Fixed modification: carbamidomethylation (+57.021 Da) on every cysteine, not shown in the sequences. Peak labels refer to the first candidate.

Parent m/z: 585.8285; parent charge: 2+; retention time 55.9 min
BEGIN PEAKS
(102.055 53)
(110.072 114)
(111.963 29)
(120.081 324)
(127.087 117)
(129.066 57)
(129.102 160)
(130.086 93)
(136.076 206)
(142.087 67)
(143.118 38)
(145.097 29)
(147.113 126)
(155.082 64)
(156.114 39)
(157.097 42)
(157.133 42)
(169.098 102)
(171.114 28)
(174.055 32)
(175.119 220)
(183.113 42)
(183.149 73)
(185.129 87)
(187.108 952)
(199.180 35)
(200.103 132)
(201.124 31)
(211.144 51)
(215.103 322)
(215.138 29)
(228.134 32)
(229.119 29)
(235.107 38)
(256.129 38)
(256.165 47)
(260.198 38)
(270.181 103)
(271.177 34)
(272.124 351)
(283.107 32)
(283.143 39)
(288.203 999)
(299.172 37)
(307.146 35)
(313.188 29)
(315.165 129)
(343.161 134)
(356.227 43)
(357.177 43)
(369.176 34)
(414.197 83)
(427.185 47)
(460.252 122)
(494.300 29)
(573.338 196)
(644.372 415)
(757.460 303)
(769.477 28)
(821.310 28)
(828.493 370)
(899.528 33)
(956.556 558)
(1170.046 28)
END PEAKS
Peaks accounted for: y1 at 175.12 | y2 at 288.20 | y4 at 460.25 | y5 at 573.34 | y6 at 644.37 | y7 at 757.46 | y8 at 828.49 | y9 at 899.53 | y10 at 956.56 | b2 at 215.10 | b3 at 272.12 | b4 at 343.16 | b5 at 414.20 | y2-NH3 at 271.18 | a2 at 187.11 | a4 at 315.17 | int GA at 129.07 | int VG-CO at 129.10 | int LG-CO at 143.12 | int VG at 157.10 | int AL-CO at 157.13 | int LG at 171.11 | int AL at 185.13 | int GAA at 200.10 | int DL-CO at 201.12 | int VGA at 228.13 | int DL at 229.12 | int AAL at 256.17 | int VGAA at 299.17 | int GAAL at 313.19 | int ALGD at 357.18
Shortlist: {"DVGAALALGDLR": "near certain"}
Monoisotopic mass: 1169.6404 Da; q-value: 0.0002; Neutral mass: 1169.642 Da; Order not fixed by the main ion series: D1-V2, G9-D10

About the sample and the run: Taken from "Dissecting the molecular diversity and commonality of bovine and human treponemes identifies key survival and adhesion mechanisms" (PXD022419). Sample details: organism: Treponema pedis; material: cell pellet. Cleavage enzyme: trypsin. The instrument in this experiment was Q Exactive.